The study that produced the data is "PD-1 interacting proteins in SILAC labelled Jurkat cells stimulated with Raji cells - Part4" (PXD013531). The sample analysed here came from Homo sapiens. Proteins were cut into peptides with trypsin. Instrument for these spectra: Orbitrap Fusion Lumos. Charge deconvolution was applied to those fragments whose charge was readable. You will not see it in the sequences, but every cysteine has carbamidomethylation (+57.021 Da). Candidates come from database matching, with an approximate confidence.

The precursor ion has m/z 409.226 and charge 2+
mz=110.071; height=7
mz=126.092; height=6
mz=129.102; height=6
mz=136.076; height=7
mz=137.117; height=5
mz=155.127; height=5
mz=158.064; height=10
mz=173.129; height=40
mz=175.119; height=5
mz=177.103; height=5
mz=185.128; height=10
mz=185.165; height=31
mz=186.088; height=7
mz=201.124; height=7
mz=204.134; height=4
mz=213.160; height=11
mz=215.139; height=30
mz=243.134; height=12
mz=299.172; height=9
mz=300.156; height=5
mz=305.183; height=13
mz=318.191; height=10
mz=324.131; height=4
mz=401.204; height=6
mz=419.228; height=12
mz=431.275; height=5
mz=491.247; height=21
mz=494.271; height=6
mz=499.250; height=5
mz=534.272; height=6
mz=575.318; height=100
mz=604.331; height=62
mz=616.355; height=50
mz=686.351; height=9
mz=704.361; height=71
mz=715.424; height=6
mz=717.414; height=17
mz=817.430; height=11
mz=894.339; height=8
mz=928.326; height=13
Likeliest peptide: IEGVYAR[Label:13C(6)15N(4)]
Reliability: secure
PTMs: a heavy SILAC label on R7 | Matched intensity: 39% | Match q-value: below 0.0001 | Protein match: Large ribosomal subunit protein eL33 (RPL35A, P18077) | Order not shown by the fragments: Y5-A6
Identified fragments: 185.13 y1 +R[Label:13C(6)15N(4)] | 419.23 y3 +YA | 575.32 y5 +GV | 704.36 y6 +E | 243.13 b2 +IE | 300.16 b3 +G | 686.35 y6-H2O | 215.14 a2 | 136.08 Imm-Y